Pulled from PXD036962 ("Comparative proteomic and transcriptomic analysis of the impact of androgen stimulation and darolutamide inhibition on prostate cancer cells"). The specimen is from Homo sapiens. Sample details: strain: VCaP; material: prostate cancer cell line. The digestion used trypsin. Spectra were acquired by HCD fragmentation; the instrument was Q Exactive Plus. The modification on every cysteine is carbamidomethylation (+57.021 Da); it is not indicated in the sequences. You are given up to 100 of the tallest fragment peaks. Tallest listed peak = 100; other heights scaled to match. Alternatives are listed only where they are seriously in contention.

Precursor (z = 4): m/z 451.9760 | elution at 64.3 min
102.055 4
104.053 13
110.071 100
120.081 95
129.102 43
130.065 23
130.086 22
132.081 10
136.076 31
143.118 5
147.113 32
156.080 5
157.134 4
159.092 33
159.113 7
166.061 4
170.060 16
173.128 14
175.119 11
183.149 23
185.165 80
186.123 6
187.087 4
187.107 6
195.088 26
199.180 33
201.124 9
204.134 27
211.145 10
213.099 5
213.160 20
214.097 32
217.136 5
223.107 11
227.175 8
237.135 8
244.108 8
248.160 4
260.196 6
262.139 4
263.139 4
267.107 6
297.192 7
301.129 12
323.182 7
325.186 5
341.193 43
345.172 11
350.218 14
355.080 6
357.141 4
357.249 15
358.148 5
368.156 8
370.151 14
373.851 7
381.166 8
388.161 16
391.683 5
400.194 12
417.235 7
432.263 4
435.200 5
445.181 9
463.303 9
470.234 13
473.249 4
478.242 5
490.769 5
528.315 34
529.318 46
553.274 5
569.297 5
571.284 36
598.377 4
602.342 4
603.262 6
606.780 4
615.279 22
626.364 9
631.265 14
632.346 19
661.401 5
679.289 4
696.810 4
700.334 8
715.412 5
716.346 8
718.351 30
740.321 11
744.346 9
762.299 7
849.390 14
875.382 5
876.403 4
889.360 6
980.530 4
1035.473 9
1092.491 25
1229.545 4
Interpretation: VLLSYHGWMFTEHGK 0.99
PTMs: none
Formula: C85H121N21O21S
Error: -1.0 ppm
Matched intensity: 63%
Backbone bonds with an ion: 13 of 14
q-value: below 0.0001
Organism: Homo sapiens
Stretches of unproven order: V1-L2
Annotation:
147.11  y1
204.13  y2
341.19  y3
470.23  y4
571.28  y5
718.35  y6
849.39  y7
1035.47  y8
1092.49  y9
1229.55  y10
615.28  y10^2
696.81  y11^2
740.32  y12^2
213.16  b2
129.10  y1-H2O
130.09  y1-NH3
186.12  y2-H2O
187.11  y2-NH3
323.18  y3-H2O
553.27  y5-H2O
700.33  y6-H2O
185.17  a2
173.13  internal LS-CO
195.09  internal HG
199.18  internal LL-CO
201.12  internal LS
227.18  internal LL
244.11  internal GW
267.11  internal EH
301.13  internal YH
358.15  internal YHG
368.16  internal TEH
370.15  internal SYH-H2O
381.17  internal HGW
388.16  internal SYH
445.18  internal SYHG
102.06  immonium E
104.05  immonium M
110.07  immonium H
120.08  immonium F
136.08  immonium Y
159.09  immonium W
Another precursor seems to contribute: VHILYVGSMPLK (3+, m/z 452.93): b2 237.14, y2 260.20, b3 350.22, y3 357.25, b4 463.30, b5 626.36, y6 632.35